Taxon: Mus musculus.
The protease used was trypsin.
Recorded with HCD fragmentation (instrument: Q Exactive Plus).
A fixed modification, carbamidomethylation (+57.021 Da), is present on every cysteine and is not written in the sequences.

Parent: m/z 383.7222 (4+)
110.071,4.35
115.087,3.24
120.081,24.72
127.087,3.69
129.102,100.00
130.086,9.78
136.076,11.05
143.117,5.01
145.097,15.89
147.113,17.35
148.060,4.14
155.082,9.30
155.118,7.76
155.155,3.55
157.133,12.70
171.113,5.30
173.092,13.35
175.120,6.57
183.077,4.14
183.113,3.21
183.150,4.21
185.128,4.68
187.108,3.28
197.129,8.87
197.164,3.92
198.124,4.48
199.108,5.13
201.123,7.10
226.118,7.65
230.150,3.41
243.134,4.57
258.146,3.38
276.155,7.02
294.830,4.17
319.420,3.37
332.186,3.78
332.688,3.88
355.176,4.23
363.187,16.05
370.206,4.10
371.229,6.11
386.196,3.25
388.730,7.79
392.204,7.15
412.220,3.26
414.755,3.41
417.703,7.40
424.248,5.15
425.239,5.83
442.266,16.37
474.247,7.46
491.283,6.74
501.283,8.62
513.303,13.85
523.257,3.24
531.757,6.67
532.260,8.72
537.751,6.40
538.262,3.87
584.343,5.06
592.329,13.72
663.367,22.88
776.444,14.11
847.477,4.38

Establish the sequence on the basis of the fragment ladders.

In neutral form, the 4+ precursor at m/z 383.7222 has a mass of 1530.860 Da.

In the y series, reading runs from the C-terminus and begins at water plus a proton (19.018):
y1 147.113: +128.095 = K
y2 276.155: +129.042 = E
y3 363.187: +87.032 = S
y4 491.283: +128.096 = K
y5 592.329: +101.046 = T
y6 663.367: +71.038 = A
y7 776.444: +113.077 = L/I
MH+ exceeds the last y ion by 755.42, corresponding to residues left unassigned

b ions in order from the N-terminus, measured from a proton (1.007):
b ion 371.229: +370.222 = residues left unassigned
b ion 442.266: +71.037 = A
b ion 513.303: +71.037 = A
b ion 584.343: +71.040 = A

From b 584.343, y 776.444 and the neutral mass: 172.09 = possibly A + T

Result: {370.222}AAA{172.09}LATKSEK, incomplete where a mass is shown. Read L as L or I.

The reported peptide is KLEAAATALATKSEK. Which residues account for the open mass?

KLE accounts for the 370.222 gap (calc. 370.222).
TA accounts for the 172.09 gap (calc. 172.085).
Its calculated mass is 1530.862 Da, and the precursor gives 1530.860.

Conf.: 0.99
Assignments: 147.11 y(1) | 276.16 y(2) | 363.19 y(3) | 491.28 y(4) | 592.33 y(5) | 663.37 y(6) | 332.19 y(6)²⁺ | 776.44 y(7) | 388.73 y(7)²⁺ | 424.25 y(8)²⁺ | 371.23 b(3) | 442.27 b(4) | 513.30 b(5) | 584.34 b(6) | 129.10 y(1)-H2O | 130.09 y(1)-NH3 | 258.15 y(2)-H2O | 173.09 y(3)-H2O²⁺ | 501.28 y(10)-H2O²⁺ | 425.24 b(4)-NH3 | 370.21 b(8)-NH3²⁺